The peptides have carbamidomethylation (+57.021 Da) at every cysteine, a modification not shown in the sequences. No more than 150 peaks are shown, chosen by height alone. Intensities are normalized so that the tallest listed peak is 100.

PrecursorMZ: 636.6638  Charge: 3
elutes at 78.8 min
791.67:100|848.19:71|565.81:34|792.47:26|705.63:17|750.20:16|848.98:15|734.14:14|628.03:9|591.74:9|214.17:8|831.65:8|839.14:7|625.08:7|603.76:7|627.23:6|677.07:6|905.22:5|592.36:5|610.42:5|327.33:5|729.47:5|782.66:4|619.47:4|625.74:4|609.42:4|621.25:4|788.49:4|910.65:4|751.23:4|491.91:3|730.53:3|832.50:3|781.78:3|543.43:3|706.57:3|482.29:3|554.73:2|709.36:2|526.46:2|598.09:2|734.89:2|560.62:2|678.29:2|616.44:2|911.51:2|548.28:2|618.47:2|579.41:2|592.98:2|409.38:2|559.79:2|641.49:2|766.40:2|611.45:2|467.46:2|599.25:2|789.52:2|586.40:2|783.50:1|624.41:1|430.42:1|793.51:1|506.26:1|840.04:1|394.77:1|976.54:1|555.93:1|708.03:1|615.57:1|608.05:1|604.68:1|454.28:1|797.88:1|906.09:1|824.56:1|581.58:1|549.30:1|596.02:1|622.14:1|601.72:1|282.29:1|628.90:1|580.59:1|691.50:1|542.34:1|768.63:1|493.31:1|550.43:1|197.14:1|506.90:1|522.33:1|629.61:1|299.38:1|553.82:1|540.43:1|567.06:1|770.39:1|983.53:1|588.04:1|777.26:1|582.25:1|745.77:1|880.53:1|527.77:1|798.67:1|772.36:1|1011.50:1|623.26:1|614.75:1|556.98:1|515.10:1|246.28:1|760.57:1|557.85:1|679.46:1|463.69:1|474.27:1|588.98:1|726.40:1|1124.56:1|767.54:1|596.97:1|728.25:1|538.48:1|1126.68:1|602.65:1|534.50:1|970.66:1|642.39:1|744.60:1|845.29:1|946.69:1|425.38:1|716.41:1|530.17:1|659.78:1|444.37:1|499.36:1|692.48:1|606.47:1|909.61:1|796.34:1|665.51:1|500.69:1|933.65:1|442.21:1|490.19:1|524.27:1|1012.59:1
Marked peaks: 788.49 = y8, 491.91 = y10^2+, 591.74 = y12^2+, 677.07 = y14^2+, 705.63 = y15^2+, 734.14 = y16^2+, 791.67 = y17^2+, 848.19 = y18^2+, 565.81 = y18^3+, 905.22 = y19^2+, 214.17 = b2, 327.33 = b3, 627.23 = b7, 482.29 = b5-17, 610.42 = b7-17, 709.36 = b8-17, 611.45 = b7-17 M+1, 789.52 = y8 M+1
Top candidate: VNIN(deam)GGAVSIGHPIGMSGAR 95%
Elemental formula: C80H134N26O26S; Share of listed intensity explained: 52%; Backbone bonds with an ion: 10 of 19; Neutral mass: 1906.970 Da

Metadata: The material is from Magallana gigas. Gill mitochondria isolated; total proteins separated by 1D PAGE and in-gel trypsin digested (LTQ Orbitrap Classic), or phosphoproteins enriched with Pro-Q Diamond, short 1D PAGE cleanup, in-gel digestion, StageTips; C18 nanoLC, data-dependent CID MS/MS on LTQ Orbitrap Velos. Peptides were produced with trypsin as the protease. Fragmented by CID. Fragment tolerance: 0.5 m/z.